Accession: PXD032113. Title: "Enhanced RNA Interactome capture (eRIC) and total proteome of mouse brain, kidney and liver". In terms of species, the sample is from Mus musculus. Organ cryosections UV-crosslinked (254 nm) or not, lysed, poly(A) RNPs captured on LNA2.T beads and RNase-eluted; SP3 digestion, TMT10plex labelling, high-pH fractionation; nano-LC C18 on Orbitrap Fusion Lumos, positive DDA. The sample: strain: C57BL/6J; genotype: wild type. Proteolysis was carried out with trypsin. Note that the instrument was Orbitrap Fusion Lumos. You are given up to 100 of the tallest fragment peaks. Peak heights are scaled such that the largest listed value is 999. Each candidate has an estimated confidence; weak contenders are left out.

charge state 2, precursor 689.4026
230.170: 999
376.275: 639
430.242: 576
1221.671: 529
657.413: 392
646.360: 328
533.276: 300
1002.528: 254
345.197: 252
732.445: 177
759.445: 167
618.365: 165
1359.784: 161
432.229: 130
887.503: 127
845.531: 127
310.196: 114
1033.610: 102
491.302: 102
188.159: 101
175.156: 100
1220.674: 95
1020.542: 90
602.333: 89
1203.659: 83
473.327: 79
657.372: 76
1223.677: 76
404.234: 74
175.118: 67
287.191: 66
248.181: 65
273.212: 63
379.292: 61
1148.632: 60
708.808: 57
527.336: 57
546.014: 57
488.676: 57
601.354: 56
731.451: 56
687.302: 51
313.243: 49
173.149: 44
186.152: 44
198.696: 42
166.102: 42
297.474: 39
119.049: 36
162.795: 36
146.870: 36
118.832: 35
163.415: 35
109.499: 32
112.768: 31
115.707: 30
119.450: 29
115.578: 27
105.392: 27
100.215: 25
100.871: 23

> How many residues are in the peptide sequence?
Length: 8 residues.

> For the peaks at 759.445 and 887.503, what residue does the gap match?
The observed gap, 128.058, agrees with the residue mass of glutamine (Q), 128.059.

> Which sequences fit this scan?
[+229.1629]-DSTLLQDK[+229.1629] (prob. 99%)

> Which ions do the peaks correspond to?
376.275: y1, 491.302: y2, 732.445: y4, 845.531: y5, 1033.610: y7, 345.197: b1, 432.229: b2, 533.276: b3, 646.360: b4, 759.445: b5, 887.503: b6, 1002.528: b7, 601.354: y3-H2O, 602.333: y3-NH3, 404.234: a2, 618.365: a4, 731.451: a5, 230.170: whole tag